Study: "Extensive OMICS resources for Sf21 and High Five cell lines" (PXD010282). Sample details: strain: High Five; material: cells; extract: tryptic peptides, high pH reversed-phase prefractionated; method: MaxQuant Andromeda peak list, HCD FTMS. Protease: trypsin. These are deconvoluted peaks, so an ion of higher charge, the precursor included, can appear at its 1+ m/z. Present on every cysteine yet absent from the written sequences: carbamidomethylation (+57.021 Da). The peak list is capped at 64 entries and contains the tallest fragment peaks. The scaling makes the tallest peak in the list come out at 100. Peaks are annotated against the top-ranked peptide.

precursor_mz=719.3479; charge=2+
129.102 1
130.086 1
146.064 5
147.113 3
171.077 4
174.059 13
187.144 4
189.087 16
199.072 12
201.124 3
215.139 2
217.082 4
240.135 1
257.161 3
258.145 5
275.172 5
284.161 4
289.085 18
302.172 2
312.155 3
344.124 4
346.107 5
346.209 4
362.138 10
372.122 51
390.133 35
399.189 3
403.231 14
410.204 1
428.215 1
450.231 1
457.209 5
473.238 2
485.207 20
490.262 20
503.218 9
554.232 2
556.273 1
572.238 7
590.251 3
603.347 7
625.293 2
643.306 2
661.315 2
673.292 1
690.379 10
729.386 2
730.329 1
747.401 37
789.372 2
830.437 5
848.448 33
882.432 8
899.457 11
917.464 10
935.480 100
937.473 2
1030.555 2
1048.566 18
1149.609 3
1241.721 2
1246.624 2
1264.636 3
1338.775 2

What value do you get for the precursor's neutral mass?
1436.681 Da [(m/z − 1.00728) × 2].

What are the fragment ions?
y1 +K	147.113
y2 +Q	275.172
y3 +A	346.209
y4 +G	403.231
y5 +S	490.262
y6 +L	603.347
y7 +S	690.379
y8 +G	747.401
y9 +T	848.448
y10 +S	935.480
y11 +L	1048.566
y12 +T	1149.609
y13 +D	1264.636
b1 +[Acetyl]-M	174.059
b2 +D	289.085
b3 +T	390.133
b4 +L	503.218
b5 +S	590.251
y1-H2O	129.102
y1-NH3	130.086
y2-H2O	257.161
y2-NH3	258.145
y5-NH3	473.238
y8-H2O	729.386
y9-H2O	830.437
y10-H2O	917.464
y11-H2O	1030.555
y13-H2O	1246.624
b3-H2O	372.122
b4-H2O	485.207
b5-H2O	572.238
b6-H2O	673.292
a1	146.064
a3	362.138
internal ST-H2O	171.077
internal TL-CO	187.144
internal ST	189.087
internal DT-H2O	199.072
internal LS	201.124
internal TL	215.139
internal DT	217.082
internal TLS-H2O	284.161
internal TLS	302.172

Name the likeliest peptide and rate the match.
[Acetyl]-MDTLSTGSLSGAQK (very high, 99%)

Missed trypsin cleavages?
No.

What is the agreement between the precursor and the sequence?
Calc. m/z 719.3481, error -0.3 ppm.

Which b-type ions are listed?
b1, b2, b3, b4 and b5.